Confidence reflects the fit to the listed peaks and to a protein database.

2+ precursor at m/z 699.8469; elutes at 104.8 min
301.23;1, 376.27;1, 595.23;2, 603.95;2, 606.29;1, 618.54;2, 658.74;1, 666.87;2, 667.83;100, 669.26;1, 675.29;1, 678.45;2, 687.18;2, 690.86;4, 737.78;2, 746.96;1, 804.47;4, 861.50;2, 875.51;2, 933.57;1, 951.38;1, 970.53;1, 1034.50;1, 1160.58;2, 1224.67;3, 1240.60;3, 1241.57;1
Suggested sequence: [+229.1629]-AFGAVEAM[+15.9949]SDR
Confidence in the match: high
Other possibilities: none in contention
Molecular formula: C56[13C]4H96N15[15N]O20S
Monoisotopic mass: 1397.6812 Da
Precursor mass error: -1.4 ppm
Share of listed intensity explained: 12%
Cleavages seen: 4 of 10
Peptide ends: one end was not made by the enzyme
Interpreted peaks:
- precursor-H2O²⁺, 690.86
- b6, 804.47
- b10, 1224.67
- y5, 595.23
- b7, 875.51
- b1, 301.23

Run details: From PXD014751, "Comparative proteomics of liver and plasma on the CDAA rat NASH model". Sample organism: Rattus norvegicus. Experimental condition: strain: Han Wistar (RjHan:WI); time: 12 weeks on diet; diet: CDAA and CSAA animals mixed in one TMT plex. Proteolysis: trypsin. Instrument = Orbitrap Fusion Lumos; fragmentation = CID. Fragment masses are of low resolution, good to about 0.5 m/z.